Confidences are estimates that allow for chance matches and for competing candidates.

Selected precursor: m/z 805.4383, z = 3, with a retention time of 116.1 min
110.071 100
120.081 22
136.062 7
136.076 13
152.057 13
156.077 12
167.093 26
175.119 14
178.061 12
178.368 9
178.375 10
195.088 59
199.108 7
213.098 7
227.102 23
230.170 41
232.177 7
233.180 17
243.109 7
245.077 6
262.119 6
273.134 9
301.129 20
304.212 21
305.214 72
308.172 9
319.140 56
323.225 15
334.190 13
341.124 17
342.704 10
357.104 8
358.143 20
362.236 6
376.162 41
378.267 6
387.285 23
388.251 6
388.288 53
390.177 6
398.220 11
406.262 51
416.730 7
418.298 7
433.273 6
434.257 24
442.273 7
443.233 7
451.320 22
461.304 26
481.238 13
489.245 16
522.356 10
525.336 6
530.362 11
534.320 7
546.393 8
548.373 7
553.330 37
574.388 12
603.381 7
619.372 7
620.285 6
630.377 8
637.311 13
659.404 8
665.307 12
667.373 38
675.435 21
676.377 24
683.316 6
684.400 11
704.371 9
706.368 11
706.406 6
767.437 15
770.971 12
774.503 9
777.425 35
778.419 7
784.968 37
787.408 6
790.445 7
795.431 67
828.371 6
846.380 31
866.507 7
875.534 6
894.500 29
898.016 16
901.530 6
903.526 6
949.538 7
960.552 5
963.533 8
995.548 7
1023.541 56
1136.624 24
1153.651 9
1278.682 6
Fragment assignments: 110.071 is Imm-H | 120.081 is Imm-F | 136.076 is Imm-Y | 167.093 is internal-GH-28 | 195.088 is internal-GH | 199.108 is internal-PE-28 | 227.102 is internal-PE | 243.109 is internal-NQ | 262.119 is internal-FN | 301.129 is y2-18 | 305.214 is tag ion | 308.172 is internal-IGH | 319.140 is y2 | 358.143 is internal-PEM | 376.162 is y3 | 378.267 is a1 | 390.177 is internal-FNQ | 406.262 is b1 | 489.245 is y4 | 525.336 is a2 | 530.362 is internal-K(tmtpro)P | 546.393 is internal-IK(tmtpro) | 553.330 is b2 | 620.285 is y5 | 659.404 is internal-K(tmtpro)PE | 665.307 is internal-PEMIGH | 667.373 is b3 | 675.435 is internal-EIK(tmtpro) | 767.437 is a4 | 774.503 is internal-VEIK(tmtpro) | 777.425 is b4-18 | 784.968 is b8^2 | 790.445 is internal-K(tmtpro)PEM | 795.431 is b4 | 828.371 is y7-18 | 846.380 is y7 | 866.507 is a5 | 894.500 is b5 | 898.016 is b10^2 | 963.533 is b11^2 | 995.548 is a6 | 1023.541 is b6 | 1136.624 is b7 | 1278.682 is y8
Suggested sequence: (tmtpro)-TFNQVEIK(tmtpro)PEMIGHY
Confidence: 99%
Elemental formula: C98[13C]14H174N22[15N]4O30S
Calculated monoisotopic mass: 2413.2961 Da
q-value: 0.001
Observed mass: 2413.293 Da
Order taken from the database: P9-E10, H14-Y15

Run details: Organism: Mus musculus. Conditions of this sample: material: pancreas tissue; extract: phosphopeptide enrichment (Fe-NTA). The digest was prepared with trypsin. Spectra were acquired by HCD fragmentation; the instrument was Orbitrap Fusion Lumos.